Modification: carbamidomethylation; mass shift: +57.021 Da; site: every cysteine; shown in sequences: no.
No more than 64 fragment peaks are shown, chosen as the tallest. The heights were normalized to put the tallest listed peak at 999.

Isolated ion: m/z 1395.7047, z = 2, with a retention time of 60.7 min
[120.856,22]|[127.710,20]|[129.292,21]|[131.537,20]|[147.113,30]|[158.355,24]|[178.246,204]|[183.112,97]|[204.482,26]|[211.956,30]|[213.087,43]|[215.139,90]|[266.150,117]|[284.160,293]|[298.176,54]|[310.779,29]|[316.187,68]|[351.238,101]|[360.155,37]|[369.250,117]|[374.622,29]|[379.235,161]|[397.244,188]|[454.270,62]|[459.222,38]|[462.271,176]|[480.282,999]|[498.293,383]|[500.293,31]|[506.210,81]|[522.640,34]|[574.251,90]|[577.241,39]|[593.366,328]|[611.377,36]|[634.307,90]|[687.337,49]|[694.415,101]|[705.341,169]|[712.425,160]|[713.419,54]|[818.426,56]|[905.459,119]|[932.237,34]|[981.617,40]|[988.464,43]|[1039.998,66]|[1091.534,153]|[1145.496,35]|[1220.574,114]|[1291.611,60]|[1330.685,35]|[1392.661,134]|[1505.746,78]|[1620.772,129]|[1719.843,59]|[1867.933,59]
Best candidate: (+26.02)-VGTLTLTPDFVDITAEWSIAKDEDK (probable, 90%)
Modified residues: an acetaldehyde adduct on the N-terminus | Monoisotopic mass: 2789.4011 Da | Precursor error: -2.2 ppm | Intensity explained: 81% | Precursor neutral mass: 2789.395 Da
Annotation: b(5)-H2O (480.28), b(5) (498.29), b(6)-H2O (593.37), b(3) (284.16), b(4) (397.24), y(6) (705.34), b(4)-H2O (379.24), b(7) (712.43), y(9) (1091.53), y(12) (1392.66), y(14) (1620.77), y(8) (905.46), b(3)-H2O (266.15), a(4) (369.25), y(10) (1220.57), b(7)-H2O (694.42), b(2) (183.11), int TL (215.14), int PDFVD (574.25), y(5) (634.31), y(4) (506.21), y(13) (1505.75), int TLT (316.19), y(18) 2+ (1040.00), y(11) (1291.61), b(17)-H2O (1867.93), y(15) (1719.84), y(7) (818.43), int TLT-H2O (298.18), y(6)-H2O (687.34), int PD (213.09), int PDFV (459.22), int PDF (360.16), b(6) (611.38), y(1) (147.11)

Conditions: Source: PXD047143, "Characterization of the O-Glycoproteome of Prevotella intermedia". The specimen is from Prevotella intermedia ATCC 25611 = DSM 20706. Conditions of this sample: strain: ATCC 25611. enzyme=trypsin. The mass spectrometer was Orbitrap Fusion Lumos.